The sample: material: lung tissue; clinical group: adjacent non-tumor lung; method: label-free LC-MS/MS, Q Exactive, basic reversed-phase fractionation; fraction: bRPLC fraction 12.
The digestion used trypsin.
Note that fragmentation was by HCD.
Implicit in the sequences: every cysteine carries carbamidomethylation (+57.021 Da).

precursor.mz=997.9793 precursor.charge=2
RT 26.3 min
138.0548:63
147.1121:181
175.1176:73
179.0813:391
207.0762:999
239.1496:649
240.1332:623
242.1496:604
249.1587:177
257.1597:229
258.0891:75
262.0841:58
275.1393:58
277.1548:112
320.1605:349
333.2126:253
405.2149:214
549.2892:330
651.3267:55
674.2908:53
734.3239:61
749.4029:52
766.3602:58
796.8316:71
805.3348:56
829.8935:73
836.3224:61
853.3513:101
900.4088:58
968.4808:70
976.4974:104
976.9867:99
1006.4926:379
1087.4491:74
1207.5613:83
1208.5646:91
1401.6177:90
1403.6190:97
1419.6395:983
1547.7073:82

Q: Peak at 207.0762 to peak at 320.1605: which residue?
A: The spacing of 113.0843 matches leucine or isoleucine (L/I), whose residue mass is 113.0841.

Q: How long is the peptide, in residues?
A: Number of residues: 17.

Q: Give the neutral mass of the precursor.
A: 1993.944 Da, calculated as (m/z − 1.00728) × 2.

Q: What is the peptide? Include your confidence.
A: [+43.0058]-YIQKPDNSPCSITDSVK
Probability: 0.99

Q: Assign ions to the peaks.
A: y_1 = 147.1121, y_3 = 333.2126, y_5 = 549.2892, y_7 = 749.4029, y_9 = 1006.4926, y_11 = 1207.5613, y_13 = 1419.6395, b_1 = 207.0762, b_2 = 320.1605, b_13 = 1547.7073, y_13-H2O = 1401.6177, y_15-NH3^2 = 829.8935, a_1 = 179.0813, internal IQ = 242.1496, internal QK = 257.1597, internal PC = 258.0891, y_11 M+1 = 1208.5646

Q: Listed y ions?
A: y1, y3, y5, y7, y9, y11 and y13.

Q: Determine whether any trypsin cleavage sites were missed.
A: None present.